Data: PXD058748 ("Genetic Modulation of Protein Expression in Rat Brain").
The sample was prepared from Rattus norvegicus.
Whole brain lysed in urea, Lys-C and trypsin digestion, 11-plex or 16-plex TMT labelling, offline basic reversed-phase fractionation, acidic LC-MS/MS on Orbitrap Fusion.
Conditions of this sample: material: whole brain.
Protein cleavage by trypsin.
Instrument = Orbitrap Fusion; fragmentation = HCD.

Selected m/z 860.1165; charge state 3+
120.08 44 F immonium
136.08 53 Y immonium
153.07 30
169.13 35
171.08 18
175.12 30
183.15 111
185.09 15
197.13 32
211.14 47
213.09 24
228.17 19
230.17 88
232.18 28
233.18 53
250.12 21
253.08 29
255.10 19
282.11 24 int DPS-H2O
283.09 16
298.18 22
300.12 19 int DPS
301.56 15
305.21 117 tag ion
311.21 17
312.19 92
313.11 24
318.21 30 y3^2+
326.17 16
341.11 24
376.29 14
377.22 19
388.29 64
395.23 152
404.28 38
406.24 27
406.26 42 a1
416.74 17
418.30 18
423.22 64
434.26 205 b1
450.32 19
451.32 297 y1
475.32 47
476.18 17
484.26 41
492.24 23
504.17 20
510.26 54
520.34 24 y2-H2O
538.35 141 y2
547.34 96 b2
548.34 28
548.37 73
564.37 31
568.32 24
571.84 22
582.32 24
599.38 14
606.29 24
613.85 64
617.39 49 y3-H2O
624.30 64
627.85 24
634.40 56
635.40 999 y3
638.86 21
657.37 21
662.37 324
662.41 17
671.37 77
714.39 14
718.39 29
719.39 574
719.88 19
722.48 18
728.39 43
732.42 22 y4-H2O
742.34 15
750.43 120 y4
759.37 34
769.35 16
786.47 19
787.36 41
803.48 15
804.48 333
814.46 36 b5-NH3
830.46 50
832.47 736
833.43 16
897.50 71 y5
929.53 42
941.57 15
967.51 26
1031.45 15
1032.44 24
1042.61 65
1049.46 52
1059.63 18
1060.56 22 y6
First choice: [TMTpro]-ELNGLPIM[Oxidation]ESNYFDPSK[TMTpro], probability 0.99
Elemental formula: C103[13C]14H182N22[15N]4O36S
Mass error: -0.2 ppm
Bonds covered: 8 of 16
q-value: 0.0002
Species: Rattus norvegicus
Observed mass: 2577.328 Da
Order not shown by the fragments: N3-N11